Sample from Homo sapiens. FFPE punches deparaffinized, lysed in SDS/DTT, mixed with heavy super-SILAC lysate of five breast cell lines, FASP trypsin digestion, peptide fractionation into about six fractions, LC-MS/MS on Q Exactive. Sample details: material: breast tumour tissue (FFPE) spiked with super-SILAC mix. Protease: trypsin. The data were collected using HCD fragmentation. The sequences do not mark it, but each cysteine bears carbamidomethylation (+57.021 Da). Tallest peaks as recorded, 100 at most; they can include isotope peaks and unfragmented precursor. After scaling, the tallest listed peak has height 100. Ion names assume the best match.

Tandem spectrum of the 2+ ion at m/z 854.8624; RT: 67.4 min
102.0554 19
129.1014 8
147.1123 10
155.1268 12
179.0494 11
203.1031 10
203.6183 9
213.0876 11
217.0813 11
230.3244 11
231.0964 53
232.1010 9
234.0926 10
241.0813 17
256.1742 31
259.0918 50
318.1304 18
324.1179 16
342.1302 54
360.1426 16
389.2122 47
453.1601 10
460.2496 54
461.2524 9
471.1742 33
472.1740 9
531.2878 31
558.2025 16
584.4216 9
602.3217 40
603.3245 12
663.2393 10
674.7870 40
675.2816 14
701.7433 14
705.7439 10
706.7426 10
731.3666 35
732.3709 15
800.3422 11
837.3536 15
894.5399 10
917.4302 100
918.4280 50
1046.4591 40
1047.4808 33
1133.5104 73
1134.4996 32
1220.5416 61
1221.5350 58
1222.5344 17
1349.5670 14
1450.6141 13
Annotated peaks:
147.1123 → y1 +K
389.2122 → y5
460.2496 → y6 +A
531.2878 → y7 +A
602.3217 → y8 +A
731.3666 → y9 +E
917.4302 → y11 +GE
1046.4591 → y12 +E
1133.5104 → y13 +S
1220.5416 → y14 +S
1349.5670 → y15 +E
1450.6141 → y16 +T
259.0918 → b2 +EE
360.1426 → b3 +T
663.2393 → b6 +ESS
129.1014 → y1-18
241.0813 → b2-18
342.1302 → b3-18
471.1742 → b4-18
558.2025 → b5-18
102.0554 → a1
231.0964 → a2
217.0813 → internal ES
318.1304 → internal TES
232.1010 → a2 isotope
461.2524 → y6 isotope
472.1740 → b4-18 isotope
603.3245 → y8 isotope
732.3709 → y9 isotope
918.4280 → y11 isotope
1221.5350 → y14 isotope
1222.5344 → y14 2nd isotope
Candidate: EETESSEGEEAAAGGGAK, confident
Modifications: none
Molecular formula: C66H105N19O34
Precursor mass error: +1.8 ppm
Cleavages seen: 12 of 17
Protein: Ceramide synthase 2 (CERS2, Q96G23)
Taxon: Homo sapiens
Observed mass: 1707.710 Da